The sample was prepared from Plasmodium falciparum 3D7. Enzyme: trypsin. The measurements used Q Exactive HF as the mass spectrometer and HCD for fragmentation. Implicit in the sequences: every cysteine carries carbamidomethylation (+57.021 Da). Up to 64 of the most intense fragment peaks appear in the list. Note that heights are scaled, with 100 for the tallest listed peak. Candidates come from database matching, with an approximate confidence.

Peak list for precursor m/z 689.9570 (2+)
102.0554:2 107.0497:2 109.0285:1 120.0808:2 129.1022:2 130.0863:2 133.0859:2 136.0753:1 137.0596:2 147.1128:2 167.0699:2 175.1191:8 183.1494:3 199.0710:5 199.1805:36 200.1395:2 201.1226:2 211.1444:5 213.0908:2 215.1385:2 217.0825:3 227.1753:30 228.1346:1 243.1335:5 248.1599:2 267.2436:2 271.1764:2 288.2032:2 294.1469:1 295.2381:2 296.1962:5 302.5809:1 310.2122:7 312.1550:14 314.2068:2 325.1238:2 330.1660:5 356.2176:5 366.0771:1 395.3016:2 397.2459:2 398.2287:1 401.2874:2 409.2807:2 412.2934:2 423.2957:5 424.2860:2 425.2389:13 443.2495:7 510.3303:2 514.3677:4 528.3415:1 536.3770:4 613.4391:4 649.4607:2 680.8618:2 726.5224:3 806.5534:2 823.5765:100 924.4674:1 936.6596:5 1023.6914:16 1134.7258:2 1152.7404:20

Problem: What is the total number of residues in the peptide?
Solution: It contains 12 residues.

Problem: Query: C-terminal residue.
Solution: Arginine, R.

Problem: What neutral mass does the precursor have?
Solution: Evaluating 2 × (m/z − 1.00728) gives 1377.899 Da.

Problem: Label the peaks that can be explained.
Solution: [(175.1191, "y1 +R"), (288.2032, "y2 +L"), (401.2874, "y3 +L"), (514.3677, "y4 +I"), (613.4391, "y5 +V"), (726.5224, "y6 +L"), (823.5765, "y7 +P"), (412.2934, "y7 2+"), (936.6596, "y8 +I"), (1023.6914, "y9 +S"), (1152.7404, "y10 +E"), (227.1753, "b2 +LL"), (356.2176, "b3 +E"), (443.2495, "b4 +S"), (271.1764, "y2-NH3"), (806.5534, "y7-NH3"), (1134.7258, "y10-H2O"), (425.2389, "b4-H2O"), (199.1805, "a2"), (183.1494, "internal-IP-CO"), (199.0710, "internal-ES-H2O"), (201.1226, "internal-SI"), (211.1444, "internal-IP"), (215.1385, "internal-LE-CO"), (217.0825, "internal-ES"), (243.1335, "internal-LE"), (310.2122, "internal-PLV"), (312.1550, "internal-LES-H2O"), (330.1660, "internal-LES"), (423.2957, "internal-IPLV"), (536.3770, "internal-PLVIL"), (649.4607, "internal-PLVILL"), (102.0554, "immonium E")]

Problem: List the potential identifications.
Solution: LLESIPLVILLR - 99%

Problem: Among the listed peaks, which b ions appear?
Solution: b2, b3 and b4.